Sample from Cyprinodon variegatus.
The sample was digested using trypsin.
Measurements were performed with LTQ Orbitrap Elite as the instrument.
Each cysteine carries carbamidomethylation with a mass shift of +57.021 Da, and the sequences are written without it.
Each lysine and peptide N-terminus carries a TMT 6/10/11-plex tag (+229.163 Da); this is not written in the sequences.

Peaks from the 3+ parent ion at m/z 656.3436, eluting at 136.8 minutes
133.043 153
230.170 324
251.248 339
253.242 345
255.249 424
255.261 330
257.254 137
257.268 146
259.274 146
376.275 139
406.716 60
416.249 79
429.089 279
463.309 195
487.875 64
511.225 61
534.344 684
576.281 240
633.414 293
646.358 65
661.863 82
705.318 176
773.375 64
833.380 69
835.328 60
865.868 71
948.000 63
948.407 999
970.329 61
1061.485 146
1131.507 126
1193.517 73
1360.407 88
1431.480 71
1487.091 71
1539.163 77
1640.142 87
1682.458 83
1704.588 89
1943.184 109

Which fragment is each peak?
y(1)+ +K 376.275
y(2)+ +S 463.309
y(3)+ +A 534.344
y(4)+ +V 633.414
b(1)+ +W 416.249
b(2)+ +C 576.281
b(3)+ +E 705.318
b(4)+ +Q 833.380
b(5)+ +D 948.407
b(6)+ +L 1061.485
imm. C(cam) 133.043
tag ion 230.170

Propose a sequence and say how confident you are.
WCEQDLCLVASK
Match probability: 0.99

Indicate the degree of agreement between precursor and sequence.
With a calculated m/z of 656.3425, the error comes to +1.6 ppm.

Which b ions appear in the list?
b1, b2, b3, b4, b5 and b6.